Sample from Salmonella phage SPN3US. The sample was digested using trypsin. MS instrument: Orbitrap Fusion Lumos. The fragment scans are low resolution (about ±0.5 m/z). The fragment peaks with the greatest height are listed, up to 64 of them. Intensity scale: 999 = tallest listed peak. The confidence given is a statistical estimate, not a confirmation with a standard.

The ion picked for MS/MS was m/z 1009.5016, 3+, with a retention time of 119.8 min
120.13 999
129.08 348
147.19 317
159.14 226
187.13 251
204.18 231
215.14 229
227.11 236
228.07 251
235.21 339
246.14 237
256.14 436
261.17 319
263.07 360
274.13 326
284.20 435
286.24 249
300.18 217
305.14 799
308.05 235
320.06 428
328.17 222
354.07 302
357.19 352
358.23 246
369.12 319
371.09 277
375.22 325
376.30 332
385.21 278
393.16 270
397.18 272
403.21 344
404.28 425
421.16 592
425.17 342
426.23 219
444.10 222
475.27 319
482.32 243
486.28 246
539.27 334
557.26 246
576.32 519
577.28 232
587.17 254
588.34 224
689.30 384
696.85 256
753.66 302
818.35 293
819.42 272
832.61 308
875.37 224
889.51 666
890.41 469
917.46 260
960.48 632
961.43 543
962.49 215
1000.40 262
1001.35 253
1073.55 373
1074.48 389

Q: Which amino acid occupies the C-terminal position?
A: K (lysine).

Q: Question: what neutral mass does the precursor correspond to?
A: 3025.483 Da; that is (m/z − 1.00728) times 3.

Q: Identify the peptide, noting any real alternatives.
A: FDGTPWSTDKDGIIM[+15.9949]C[+57.0215]LLAAEITAVTGK - high, 99%

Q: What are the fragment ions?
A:
147.19,y1
204.18,y2
305.14,y3
404.28,y4
475.27,y5
576.32,y6
689.30,y7
818.35,y8
889.51,y9
960.48,y10
1073.55,y11
263.07,b2
320.06,b3
421.16,b4
129.08,y1-18
187.13,y2-17
393.16,a4
120.13,immonium F
159.14,immonium W
577.28,y6 iso1
890.41,y9 iso1

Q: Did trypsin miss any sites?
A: Total missed: 1 (after K10).

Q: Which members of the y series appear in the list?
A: y1, y2, y3, y4, y5, y6, y7, y8, y9, y10 and y11.

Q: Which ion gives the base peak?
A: m/z: 120.13 | Ion: immonium F | Description: the immonium ion of phenylalanine

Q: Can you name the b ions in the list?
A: b2, b3 and b4.